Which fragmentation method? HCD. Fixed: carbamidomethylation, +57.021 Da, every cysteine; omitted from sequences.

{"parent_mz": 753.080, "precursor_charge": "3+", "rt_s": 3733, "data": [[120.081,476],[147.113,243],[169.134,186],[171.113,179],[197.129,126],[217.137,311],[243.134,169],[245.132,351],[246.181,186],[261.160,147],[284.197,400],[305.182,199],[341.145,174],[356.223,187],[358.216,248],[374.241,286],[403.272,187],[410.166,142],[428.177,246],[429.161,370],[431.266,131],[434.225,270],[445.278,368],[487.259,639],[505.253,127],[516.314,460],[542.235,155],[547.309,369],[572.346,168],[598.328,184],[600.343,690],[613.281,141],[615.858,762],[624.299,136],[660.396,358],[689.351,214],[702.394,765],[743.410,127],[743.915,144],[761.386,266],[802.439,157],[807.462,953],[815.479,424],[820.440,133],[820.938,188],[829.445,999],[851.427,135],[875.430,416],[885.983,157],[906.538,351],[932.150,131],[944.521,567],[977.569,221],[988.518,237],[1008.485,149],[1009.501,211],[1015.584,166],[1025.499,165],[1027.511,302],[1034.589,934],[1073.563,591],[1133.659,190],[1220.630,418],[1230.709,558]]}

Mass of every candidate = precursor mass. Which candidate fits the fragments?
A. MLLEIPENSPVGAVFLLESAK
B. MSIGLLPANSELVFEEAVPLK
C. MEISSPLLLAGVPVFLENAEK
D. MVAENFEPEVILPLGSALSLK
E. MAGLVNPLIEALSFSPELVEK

MLLEIPENSPVGAVFLLESAK, listed as A. Matched b and y ions: 19 for A, 1 for B, 1 for C, 1 for D and 1 for E.

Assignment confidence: confident, 99%
Fragment assignments: immonium F at 120.081; y1 at 147.113; internal-PV-CO at 169.134; internal-AV at 171.113; internal-PV at 197.129; a2 at 217.137; internal-LE at 243.134; b2 at 245.132; internal-FL at 261.160; y3 at 305.182; internal-PEN at 341.145; b3 at 358.216; internal-PENS at 428.177; internal-AVFL at 431.266; y4 at 434.225; b4 at 487.259; y5 at 547.309; a5 at 572.346; b5 at 600.343; y12 2+ at 615.858; internal-PENSPV at 624.299; y6 at 660.396; y7 at 807.462; y16-H2O 2+ at 820.440; y16-NH3 2+ at 820.938; y16 2+ at 829.445; y17 2+ at 885.983; y8 at 906.538; y9 at 977.569; b9-H2O at 1009.501; b9 at 1027.511; y10 at 1034.589; y11 at 1133.659; y12 at 1230.709